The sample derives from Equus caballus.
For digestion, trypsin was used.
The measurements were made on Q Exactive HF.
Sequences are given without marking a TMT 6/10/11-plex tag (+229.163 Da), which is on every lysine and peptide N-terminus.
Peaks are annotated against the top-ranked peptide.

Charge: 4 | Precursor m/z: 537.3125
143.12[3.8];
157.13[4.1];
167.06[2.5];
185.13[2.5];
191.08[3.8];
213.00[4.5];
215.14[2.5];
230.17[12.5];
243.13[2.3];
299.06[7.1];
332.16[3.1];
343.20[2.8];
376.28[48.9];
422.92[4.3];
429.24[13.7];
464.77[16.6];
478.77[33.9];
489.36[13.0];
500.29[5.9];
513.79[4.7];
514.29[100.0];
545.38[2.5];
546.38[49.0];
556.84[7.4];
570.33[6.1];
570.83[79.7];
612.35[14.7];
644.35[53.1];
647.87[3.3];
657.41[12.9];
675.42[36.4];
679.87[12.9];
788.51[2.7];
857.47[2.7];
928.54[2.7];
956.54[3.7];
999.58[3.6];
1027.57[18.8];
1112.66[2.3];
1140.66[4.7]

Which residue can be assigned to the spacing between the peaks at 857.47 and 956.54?
Observed 99.07, residue mass 99.07, matched to valine (V).

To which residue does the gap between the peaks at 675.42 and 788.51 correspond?
Gap: 113.09 | Match: leucine or isoleucine (L/I) | Residue mass: 113.08

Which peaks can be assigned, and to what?
376.28 [y1], 489.36 [y2], 546.38 [y3], 675.42 [y4], 788.51 [y5], 857.47 [b5], 429.24 [b5^2+], 956.54 [b6], 478.77 [b6^2+], 1027.57 [b7], 514.29 [b7^2+], 1140.66 [b8], 570.83 [b8^2+], 644.35 [b9^2+], 679.87 [b10^2+], 657.41 [y4-H2O], 928.54 [a6], 999.58 [a7], 1112.66 [a8], 157.13 [int. AI-CO], 185.13 [int. AI], 215.14 [int. LE-CO], 243.13 [int. LE], 332.16 [int. AIM(ox)], 230.17 [tag ion]

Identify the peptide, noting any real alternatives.
REVENVAIM(ox)ALEGLK, probability 0.99

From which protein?
Creatine kinase S-type, mitochondrial (CKMT2, F6X8T2), residues 334 to 348.

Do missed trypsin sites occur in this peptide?
Missed cleavages: 1; C-terminal to R1.

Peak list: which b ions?
b5, b6, b7, b8, b9 and b10.